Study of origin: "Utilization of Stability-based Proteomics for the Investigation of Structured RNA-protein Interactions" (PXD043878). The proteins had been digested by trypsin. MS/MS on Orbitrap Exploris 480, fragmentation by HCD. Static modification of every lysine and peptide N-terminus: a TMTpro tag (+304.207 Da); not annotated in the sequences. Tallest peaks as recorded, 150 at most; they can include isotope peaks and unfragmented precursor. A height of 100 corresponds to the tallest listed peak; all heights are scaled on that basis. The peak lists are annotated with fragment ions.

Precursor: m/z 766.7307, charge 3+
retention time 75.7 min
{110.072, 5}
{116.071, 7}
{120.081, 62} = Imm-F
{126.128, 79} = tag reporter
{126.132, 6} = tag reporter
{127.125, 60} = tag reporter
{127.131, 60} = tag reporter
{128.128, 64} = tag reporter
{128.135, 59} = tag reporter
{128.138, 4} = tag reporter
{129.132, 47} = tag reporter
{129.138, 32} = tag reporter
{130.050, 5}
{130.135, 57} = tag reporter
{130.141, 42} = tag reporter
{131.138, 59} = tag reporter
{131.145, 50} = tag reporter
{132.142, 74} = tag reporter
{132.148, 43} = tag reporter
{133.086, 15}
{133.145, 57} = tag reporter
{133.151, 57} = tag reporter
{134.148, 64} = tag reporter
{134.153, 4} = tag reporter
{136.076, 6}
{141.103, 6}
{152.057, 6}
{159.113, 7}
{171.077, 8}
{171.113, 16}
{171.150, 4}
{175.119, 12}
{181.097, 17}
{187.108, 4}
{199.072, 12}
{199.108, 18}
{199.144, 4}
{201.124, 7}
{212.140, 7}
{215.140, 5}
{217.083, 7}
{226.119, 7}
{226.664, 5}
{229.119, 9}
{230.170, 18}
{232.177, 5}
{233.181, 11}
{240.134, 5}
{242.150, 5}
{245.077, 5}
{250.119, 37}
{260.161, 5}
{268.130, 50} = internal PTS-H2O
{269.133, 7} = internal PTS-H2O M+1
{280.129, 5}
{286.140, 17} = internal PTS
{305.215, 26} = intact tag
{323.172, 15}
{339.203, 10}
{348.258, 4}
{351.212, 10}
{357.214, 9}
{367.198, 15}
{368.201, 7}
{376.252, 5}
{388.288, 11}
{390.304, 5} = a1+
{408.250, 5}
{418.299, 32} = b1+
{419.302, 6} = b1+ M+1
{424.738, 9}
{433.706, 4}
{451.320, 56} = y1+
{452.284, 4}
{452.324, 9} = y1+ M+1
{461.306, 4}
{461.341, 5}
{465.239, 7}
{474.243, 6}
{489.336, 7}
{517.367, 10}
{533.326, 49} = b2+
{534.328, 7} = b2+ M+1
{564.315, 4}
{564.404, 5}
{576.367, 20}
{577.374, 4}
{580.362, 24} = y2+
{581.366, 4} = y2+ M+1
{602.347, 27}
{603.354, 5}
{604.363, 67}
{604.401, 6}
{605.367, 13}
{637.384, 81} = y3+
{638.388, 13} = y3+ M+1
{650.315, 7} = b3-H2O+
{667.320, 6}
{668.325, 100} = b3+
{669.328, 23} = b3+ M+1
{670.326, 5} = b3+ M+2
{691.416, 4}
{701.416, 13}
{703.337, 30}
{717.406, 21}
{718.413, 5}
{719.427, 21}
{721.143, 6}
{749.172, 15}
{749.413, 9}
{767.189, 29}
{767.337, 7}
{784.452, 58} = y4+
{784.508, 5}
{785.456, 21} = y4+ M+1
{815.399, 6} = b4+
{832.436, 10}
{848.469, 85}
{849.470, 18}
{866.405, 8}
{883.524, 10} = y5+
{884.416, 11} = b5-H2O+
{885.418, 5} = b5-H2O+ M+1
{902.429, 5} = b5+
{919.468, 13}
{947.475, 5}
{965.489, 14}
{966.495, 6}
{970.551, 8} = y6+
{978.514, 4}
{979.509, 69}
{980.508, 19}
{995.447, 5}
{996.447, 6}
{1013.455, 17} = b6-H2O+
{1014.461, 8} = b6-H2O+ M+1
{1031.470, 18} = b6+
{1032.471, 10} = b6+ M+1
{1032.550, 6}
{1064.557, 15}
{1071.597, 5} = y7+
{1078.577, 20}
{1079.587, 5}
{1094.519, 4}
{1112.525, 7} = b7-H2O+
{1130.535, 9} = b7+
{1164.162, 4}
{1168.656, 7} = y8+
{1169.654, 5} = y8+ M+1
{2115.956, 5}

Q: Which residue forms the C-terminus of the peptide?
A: K, that is, lysine.

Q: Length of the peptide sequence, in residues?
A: It contains 15 residues.

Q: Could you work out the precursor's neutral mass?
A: In daltons, 2297.170, from (m/z − 1.00728) × 3.

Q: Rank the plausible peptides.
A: IDC(diox)FSEVPTSVFGEK
Estimated probability: 90%

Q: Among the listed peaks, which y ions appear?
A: y1, y2, y3, y4, y5, y6, y7 and y8.